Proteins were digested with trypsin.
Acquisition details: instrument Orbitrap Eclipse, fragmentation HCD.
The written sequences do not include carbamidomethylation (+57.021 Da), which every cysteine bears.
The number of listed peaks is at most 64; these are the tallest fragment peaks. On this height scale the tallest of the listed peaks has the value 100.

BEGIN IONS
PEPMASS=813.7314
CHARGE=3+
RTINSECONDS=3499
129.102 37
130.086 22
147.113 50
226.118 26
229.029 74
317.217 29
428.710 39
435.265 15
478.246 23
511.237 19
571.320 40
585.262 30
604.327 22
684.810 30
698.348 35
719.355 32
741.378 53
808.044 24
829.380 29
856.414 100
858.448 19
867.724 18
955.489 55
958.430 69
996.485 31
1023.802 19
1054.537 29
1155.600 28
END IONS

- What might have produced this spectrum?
  * SSSSVHLMEPQTTVVHN[Deamidated]ATDGIK, very high, 98%

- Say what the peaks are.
  y1-H2O 129.102, y1-NH3 130.086, y1 147.113, internal PQ 226.118, y3 317.217, y8 2+ 428.710, y9 2+ 478.246, b6 585.262, y6 604.327, b13-NH3 2+ 684.810, b7 698.348, y7 719.355, y14 2+ 741.378, precursor-NH3 3+ 808.044, b8 829.380, y8 856.414, y9 955.489, b9 958.430, y18 2+ 996.485, y10 1054.537, y11 1155.600

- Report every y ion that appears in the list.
  y1, y3, y6, y7, y8, y9, y10, y11, y14 and y18.

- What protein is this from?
  Isoform 5 of Calcium/calmodulin-dependent protein kinase type II subunit gamma (CAMK2G, Q13555-5), residues 355 to 377.

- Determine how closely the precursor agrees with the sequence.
  Theoretical m/z 813.7322; mass error -1.0 ppm.

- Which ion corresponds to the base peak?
  m/z 856.414 is y8: the last 8 residues (HNATDGIK), charge 1+.